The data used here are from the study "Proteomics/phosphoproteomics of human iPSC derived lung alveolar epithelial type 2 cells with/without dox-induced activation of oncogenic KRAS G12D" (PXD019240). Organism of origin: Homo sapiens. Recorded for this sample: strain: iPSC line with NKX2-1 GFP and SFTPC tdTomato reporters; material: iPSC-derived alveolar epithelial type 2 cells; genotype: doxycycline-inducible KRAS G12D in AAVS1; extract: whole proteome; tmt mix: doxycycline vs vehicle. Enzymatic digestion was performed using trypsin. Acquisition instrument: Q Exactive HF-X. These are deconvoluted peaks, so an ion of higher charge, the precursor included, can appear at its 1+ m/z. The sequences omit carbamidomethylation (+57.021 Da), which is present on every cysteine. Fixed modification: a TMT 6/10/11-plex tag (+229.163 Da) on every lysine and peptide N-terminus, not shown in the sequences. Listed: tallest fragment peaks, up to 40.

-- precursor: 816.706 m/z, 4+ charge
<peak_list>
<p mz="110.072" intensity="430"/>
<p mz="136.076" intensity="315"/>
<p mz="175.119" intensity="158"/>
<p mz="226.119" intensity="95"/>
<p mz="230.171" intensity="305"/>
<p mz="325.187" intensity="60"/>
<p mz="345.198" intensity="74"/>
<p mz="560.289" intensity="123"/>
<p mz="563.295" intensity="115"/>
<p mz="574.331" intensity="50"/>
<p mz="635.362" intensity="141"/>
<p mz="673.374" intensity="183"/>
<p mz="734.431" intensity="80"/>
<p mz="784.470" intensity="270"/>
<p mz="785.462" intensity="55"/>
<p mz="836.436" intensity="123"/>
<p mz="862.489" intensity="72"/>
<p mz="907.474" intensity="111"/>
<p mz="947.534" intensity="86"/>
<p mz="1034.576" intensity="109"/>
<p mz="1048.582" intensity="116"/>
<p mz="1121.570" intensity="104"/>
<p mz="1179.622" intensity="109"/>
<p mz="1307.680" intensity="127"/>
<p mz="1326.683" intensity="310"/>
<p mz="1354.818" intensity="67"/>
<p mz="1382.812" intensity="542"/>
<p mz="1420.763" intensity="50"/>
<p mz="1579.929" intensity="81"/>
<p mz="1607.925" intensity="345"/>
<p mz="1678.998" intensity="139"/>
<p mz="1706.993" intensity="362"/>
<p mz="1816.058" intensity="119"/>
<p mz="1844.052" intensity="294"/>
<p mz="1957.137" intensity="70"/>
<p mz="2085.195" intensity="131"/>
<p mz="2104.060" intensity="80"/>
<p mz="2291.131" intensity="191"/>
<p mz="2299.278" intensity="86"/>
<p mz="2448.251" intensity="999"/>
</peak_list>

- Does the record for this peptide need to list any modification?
  Negative.

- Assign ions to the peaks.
  Imm-H = 110.072 | Imm-Y = 136.076 | y1 = 175.119 | PQ internal = 226.119 | intact tag = 230.171 | PQV internal = 325.187 | y5 = 574.331 | b3 = 635.362 | b4 = 734.431 | y7 = 784.470 | b5 = 862.489 | y8 = 947.534 | y9 = 1048.582 | y10 = 1179.622 | y11 = 1307.680 | a7 = 1354.818 | b7 = 1382.812 | y12 = 1420.763 | a9 = 1579.929 | b9 = 1607.925 | a10 = 1678.998 | b10 = 1706.993 | a11 = 1816.058 | b11 = 1844.052 | b12 = 1957.137 | b13 = 2085.195 | b15-H2O = 2299.278

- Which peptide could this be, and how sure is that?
  YLEVQYKPQVHIQMTYPLQGLTR
Match confidence: secure, 99%

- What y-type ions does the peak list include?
  y1, y5, y7, y8, y9, y10, y11 and y12.

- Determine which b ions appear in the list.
  b3, b4, b5, b7, b9, b10, b11, b12 and b13.

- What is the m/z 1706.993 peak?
  m/z 1706.993 is due to b10, that is, the first 10 residues (YLEVQYKPQV), charge 1+.

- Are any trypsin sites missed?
  None were missed.